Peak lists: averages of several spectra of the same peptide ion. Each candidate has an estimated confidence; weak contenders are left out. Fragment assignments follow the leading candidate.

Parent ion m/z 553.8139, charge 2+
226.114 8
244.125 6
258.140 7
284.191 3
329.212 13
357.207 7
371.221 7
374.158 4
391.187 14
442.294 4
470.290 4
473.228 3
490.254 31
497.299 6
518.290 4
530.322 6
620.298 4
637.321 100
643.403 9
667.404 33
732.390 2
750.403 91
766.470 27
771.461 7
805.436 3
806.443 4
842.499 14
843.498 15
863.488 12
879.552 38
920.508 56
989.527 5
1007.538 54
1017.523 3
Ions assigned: 226.114: b3-H2O, 244.125: b3, 258.140: internal SGL, 284.191: internal GLL, 329.212: a4, 357.207: b4, 371.221: internal SGLL, 374.158: y3-NH3, 391.187: y3, 442.294: a5, 470.290: b5, 473.228: y4-NH3, 490.254: y4, 620.298: y5-NH3, 637.321: y5, 732.390: y6-H2O, 750.403: y6, 863.488: y7, 920.508: y8, 989.527: y9-H2O, 1007.538: y9
Interpretation: VSGLLFVSER
Posterior probability: 0.99
Formula: C50H83N13O15 | Calculated mass: 1105.6132 Da | Intensity explained: 72%

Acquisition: The sample was taken from Zea mays. For these spectra the fragmentation method was CID.